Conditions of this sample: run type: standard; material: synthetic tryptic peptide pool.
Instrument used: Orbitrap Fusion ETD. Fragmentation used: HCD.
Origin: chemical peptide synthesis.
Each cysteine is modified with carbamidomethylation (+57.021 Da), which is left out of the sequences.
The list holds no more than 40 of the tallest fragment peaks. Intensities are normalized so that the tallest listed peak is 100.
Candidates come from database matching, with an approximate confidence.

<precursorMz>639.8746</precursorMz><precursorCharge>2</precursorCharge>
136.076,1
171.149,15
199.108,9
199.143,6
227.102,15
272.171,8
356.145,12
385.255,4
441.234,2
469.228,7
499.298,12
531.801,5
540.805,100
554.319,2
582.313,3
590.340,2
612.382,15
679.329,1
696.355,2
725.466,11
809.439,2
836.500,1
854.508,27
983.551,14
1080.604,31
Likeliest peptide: VVPEELLNLPR
Reliability: almost certain, 99%
Molecular formula: C58H99N15O17
Calculated monoisotopic mass: 1277.7343 Da
Error: +0.2 ppm
Share of listed intensity explained: 97%
Cleavages seen: 9 of 10
Observed mass: 1277.735 Da
Order not fixed by the main ion series: P10-R11
Peak assignments: 540.805 = y9++, 1080.604 = y9, 854.508 = y7, 227.102 = int. PE, 171.149 = a2, 612.382 = y5, 983.551 = y8, 499.298 = y4, 356.145 = int. PEE, 725.466 = y6, 199.108 = int. PE-CO, 272.171 = y2, 469.228 = int. PEEL, 199.143 = b2, 531.801 = y9-H2O++, 385.255 = y3, 582.313 = int. PEELL, 590.340 = y10++, 696.355 = int. PEELLN, 836.500 = y7-H2O